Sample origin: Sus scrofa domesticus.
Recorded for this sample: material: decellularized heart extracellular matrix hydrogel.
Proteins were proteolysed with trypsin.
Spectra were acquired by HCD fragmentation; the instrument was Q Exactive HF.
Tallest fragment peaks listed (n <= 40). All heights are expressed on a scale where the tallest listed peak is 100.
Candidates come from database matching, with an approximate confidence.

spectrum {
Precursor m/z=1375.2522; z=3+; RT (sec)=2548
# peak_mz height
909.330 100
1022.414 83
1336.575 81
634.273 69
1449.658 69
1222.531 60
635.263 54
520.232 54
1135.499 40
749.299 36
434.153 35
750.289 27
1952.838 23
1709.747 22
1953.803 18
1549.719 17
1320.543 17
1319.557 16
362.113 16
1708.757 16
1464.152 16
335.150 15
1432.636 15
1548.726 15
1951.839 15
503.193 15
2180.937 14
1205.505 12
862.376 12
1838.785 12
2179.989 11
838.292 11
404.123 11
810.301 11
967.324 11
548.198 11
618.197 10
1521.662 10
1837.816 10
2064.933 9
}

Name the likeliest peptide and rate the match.
C(+57.02)IC(+57.02)NSGYEVDSTGKNC(+57.02)VDINEC(+57.02)VLNSLLC(+57.02)DNGQC(+57.02)R
Assignment confidence: confident, 99%

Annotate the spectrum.
335.150 y2; 520.232 y4; 634.273 y5; 749.299 y6; 909.330 y7; 1022.414 y8; 1135.499 y9; 1222.531 y10; 1336.575 y11; 1449.658 y12; 1548.726 y13; 1708.757 y14; 1837.816 y15; 1951.839 y16; 2064.933 y17; 434.153 b3; 548.198 b4; 503.193 y8-NH3 2+; 1205.505 y10-NH3; 1319.557 y11-NH3; 1432.636 y12-NH3; 618.197 b5-NH3; 838.292 b7-NH3; 967.324 b8-NH3; 362.113 int C(+57.02)NS; 404.123 int NEC(+57.02); 1549.719 y13 M+1; 1709.747 y14 M+1; 1952.838 y16 M+1